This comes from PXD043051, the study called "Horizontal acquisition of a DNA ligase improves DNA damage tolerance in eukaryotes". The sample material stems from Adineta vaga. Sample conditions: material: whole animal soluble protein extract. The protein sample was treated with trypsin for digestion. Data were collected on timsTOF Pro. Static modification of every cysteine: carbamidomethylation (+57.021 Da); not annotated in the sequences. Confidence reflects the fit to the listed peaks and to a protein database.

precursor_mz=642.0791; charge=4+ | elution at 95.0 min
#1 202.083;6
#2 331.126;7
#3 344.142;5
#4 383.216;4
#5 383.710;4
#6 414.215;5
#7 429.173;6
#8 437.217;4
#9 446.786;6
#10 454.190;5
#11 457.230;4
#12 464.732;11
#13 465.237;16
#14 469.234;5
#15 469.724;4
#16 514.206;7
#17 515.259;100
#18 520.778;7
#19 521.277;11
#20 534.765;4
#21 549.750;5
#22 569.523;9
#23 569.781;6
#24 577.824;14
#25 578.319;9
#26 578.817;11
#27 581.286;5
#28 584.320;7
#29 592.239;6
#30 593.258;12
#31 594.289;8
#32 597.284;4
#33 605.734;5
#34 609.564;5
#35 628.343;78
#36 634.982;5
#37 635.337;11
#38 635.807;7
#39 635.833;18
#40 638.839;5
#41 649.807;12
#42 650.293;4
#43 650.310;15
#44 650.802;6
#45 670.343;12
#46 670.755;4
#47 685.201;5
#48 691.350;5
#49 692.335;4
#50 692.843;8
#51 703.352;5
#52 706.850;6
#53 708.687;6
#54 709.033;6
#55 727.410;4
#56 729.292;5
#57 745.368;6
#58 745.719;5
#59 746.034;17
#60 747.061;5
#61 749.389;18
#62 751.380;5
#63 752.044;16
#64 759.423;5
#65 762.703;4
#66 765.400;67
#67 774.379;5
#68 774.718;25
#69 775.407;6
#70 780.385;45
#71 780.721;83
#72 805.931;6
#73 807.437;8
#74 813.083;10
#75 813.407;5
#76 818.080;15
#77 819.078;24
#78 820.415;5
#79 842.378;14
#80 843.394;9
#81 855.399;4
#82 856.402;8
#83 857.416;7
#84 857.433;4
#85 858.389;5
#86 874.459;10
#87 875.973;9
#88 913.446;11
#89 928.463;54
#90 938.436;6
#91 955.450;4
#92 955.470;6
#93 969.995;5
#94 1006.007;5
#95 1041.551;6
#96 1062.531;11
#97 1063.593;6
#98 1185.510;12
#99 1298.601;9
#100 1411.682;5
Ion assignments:
| m/z | ion |
|---|---|
| 515.259 | y4 |
| 628.343 | y5 +L |
| 765.400 | y6 +H |
| 928.463 | y7 +Y |
| 464.732 | y7^2+ |
| 1041.551 | y8 +I |
| 521.277 | y8^2+ |
| 577.824 | y9^2+ +L |
| 635.337 | y10^2+ +D |
| 692.843 | y11^2+ +D |
| 749.389 | y12^2+ +L |
| 805.931 | y13^2+ +L |
| 874.459 | y14^2+ +H |
| 670.343 | y16^3+ +FN |
| 1062.531 | y17^2+ +D |
| 708.687 | y17^3+ |
| 751.380 | y18^3+ +Q |
| 780.385 | y19^3+ +S |
| 818.080 | y20^3+ +L |
| 955.470 | b8 |
| 1411.682 | b12 |
| 938.436 | b8-NH3 |
| 469.234 | b8-H2O^2+ |
| 469.724 | b8-NH3^2+ |
| 331.126 | int SQD |
| 414.215 | int IYH |
| 457.230 | int LLDD |
| 514.206 | int DFNH |
| 635.833 | y10^2+ M+1 |
| 780.721 | y19^3+ M+1 |
Top candidate: LLSQDFNHLLDDLIYHLPQDR - highly likely
Modifications: none | Elemental formula: C116H177N31O35 | Monoisotopic mass: 2564.3023 Da | Precursor mass error: -5.9 ppm | Intensity explained: 55% | Bond coverage: 16 of 20 | Residues the ladder does not order: F6-N7, P18-R21